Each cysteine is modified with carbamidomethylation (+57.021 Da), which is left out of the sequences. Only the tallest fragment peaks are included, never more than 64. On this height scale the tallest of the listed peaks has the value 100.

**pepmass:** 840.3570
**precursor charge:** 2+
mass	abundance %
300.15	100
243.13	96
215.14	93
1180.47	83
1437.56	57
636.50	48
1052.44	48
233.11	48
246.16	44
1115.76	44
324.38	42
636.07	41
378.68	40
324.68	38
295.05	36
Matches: {"IEGAEEDASRMEEVD": 0.90}
Modifications: none
Calculated monoisotopic mass: 1678.6992 Da
Precursor mass error: +0.1 ppm
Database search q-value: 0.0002
Stretches of unproven order: I1-E2, A4-E5, E6-E13, V14-D15
Fragment matches: 215.14: a2; 233.11: y2; 243.13: b2; 300.15: b3; 1180.47: y10; 1437.56: y13

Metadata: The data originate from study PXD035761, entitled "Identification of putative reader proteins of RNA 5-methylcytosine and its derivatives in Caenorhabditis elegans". Organism: Caenorhabditis elegans. The sample: material: whole worm lysate, RNA bait pulldown; time: gravid adult; medium: NGM plates with E. coli HB101. Proteins were digested with trypsin. These spectra were measured on Q Exactive. Note that fragments of known charge are reported as if singly charged.